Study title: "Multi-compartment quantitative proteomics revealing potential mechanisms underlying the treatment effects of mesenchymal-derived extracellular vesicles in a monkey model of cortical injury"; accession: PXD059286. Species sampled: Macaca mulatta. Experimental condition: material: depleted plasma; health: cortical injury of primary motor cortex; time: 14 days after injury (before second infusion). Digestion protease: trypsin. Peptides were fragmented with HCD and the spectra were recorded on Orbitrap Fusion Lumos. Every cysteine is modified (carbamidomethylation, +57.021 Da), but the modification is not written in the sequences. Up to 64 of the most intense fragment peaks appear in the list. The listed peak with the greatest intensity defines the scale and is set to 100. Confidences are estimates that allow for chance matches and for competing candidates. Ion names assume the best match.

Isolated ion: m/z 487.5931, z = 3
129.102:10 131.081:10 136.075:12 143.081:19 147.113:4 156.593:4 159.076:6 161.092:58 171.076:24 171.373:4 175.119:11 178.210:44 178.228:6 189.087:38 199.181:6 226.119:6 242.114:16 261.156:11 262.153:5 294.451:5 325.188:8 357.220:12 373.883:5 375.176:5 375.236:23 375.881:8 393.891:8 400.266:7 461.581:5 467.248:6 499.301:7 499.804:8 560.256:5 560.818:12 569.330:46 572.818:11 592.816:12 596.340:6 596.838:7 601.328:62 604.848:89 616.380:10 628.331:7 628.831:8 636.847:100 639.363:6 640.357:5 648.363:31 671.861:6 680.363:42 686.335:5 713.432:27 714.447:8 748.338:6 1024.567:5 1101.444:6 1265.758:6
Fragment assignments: {"636.847": "y(11)++", "604.848": "y(11)-CH4SO++", "601.328": "y(10)++", "161.092": "a(2)", "569.330": "y(10)-CH4SO++", "680.363": "y(12)++", "189.087": "b(2)", "648.363": "y(12)-CH4SO++", "713.432": "y(6)", "171.076": "b(2)-H2O", "375.236": "y(3)", "242.114": "b(3)-H2O", "592.816": "y(10)-NH3++", "357.220": "y(6)++", "175.119": "y(1)", "572.818": "y(9)++", "616.380": "y(5)", "131.081": "internal-SA-CO", "499.804": "y(8)++ iso1", "628.831": "y(11)-NH3++ iso1", "499.301": "y(8)++", "628.331": "y(11)-NH3++", "748.338": "b(7)", "159.076": "internal-SA", "226.119": "internal-QP", "262.153": "y(2)"}
Putative peptide: TSAGM[Oxidation]RQPQLISR (firm)
Modified residues: oxidation on M5
Calculated mass: 1459.7565 Da
Intensity explained: 73%
Bonds covered: 10 of 12
Precursor neutral mass: 1459.757 Da